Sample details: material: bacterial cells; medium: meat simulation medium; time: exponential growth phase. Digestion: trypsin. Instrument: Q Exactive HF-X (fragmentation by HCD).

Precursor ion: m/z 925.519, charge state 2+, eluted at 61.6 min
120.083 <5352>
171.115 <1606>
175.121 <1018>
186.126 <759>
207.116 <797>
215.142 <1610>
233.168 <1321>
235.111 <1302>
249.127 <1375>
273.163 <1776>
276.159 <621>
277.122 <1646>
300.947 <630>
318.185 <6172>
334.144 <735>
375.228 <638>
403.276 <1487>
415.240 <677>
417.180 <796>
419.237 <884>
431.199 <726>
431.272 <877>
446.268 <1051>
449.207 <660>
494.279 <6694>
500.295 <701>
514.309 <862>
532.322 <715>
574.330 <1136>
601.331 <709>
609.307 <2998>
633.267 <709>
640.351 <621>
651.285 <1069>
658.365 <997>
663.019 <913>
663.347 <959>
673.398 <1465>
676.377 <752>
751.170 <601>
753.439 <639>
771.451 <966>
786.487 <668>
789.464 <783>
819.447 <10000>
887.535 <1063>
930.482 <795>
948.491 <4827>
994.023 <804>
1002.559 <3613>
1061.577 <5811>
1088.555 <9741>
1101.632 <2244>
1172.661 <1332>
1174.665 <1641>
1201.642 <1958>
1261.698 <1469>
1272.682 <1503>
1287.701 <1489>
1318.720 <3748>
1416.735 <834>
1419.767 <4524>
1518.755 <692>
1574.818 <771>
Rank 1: VAFITGSLLEPIN[Deamidated]GVYR
Match confidence: 0.99
Also possible: nothing close
Backbone bonds with an ion: 12 of 16
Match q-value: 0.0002
Observed mass: 1849.023 Da
Residues the ladder does not order: V1-A2, P11-I12, G14-Y16
Fragment matches: 120.083 is imm F; 171.115 is b2+; 175.121 is y1+; 215.142 is internal-IT; 318.185 is b3+; 403.276 is a4+; 419.237 is internal-FITG; 431.272 is b4+; 494.279 is y4+; 514.309 is b5-H2O+; 532.322 is b5+; 609.307 is y5+; 658.365 is b7-H2O+; 676.377 is b7+; 771.451 is b8-H2O+; 789.464 is b8+; 819.447 is y7+; 930.482 is y8-H2O+; 948.491 is y8+; 1061.577 is y9+; 1174.665 is y10+; 1261.698 is y11+; 1318.720 is y12+; 1419.767 is y13+